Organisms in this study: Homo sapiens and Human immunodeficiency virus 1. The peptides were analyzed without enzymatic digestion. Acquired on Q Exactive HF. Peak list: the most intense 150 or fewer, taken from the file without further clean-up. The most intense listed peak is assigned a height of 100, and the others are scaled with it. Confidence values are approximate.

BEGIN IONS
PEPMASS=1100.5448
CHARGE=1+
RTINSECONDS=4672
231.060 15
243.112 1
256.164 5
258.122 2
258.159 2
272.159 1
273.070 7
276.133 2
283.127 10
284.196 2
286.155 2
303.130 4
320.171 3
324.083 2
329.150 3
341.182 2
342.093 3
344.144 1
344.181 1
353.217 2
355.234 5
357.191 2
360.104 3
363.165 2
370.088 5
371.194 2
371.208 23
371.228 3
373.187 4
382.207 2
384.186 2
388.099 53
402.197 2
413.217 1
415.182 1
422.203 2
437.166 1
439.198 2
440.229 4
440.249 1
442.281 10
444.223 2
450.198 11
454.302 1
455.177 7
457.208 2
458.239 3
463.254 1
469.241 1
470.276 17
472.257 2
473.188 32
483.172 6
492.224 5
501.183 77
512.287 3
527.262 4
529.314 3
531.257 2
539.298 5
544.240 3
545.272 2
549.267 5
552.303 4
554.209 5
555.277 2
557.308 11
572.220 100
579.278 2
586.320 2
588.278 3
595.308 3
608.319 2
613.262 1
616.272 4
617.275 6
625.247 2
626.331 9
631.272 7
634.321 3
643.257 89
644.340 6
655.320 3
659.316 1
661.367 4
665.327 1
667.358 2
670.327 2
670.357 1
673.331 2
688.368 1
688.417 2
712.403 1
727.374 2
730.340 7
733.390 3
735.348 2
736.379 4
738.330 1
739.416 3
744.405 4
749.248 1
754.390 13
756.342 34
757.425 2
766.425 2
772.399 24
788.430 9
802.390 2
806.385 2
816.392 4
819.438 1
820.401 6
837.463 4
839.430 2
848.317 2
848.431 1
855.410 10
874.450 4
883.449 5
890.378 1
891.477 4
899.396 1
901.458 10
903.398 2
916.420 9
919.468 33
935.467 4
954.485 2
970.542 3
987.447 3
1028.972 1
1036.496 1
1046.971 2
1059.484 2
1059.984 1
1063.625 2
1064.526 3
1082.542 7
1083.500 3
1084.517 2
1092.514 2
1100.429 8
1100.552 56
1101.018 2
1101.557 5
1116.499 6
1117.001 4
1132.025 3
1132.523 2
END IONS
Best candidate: LAWVSSQFY (prob. 0.99)
Elemental formula: C54H73N11O14 | Calculated monoisotopic mass: 1099.5338 Da | Error: +3.3 ppm | Matched intensity: 23% | Bond coverage: 7 of 8 | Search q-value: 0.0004 | Organism: Homo sapiens | Measured neutral mass: 1099.538 Da
Fragment annotation: 329.15 [y_2]; 457.21 [y_3]; 544.24 [y_4]; 631.27 [y_5]; 730.34 [y_6]; 916.42 [y_7]; 371.21 [b_3]; 470.28 [b_4]; 557.31 [b_5]; 644.34 [b_6]; 772.40 [b_7]; 919.47 [b_8]; 439.20 [y_3-18]; 613.26 [y_5-18]; 899.40 [y_7-17]; 539.30 [b_5-18]; 626.33 [b_6-18]; 754.39 [b_7-18]; 901.46 [b_8-18]; 442.28 [a_4]; 529.31 [a_5]; 744.41 [a_7]; 891.48 [a_8]; 303.13 [int. SSQ]; 357.19 [int. AWV]; 363.17 [int. SQF]; 373.19 [int. WVS]; 402.20 [int. VSSQ]; 444.22 [int. AWVS]; 450.20 [int. SSQF]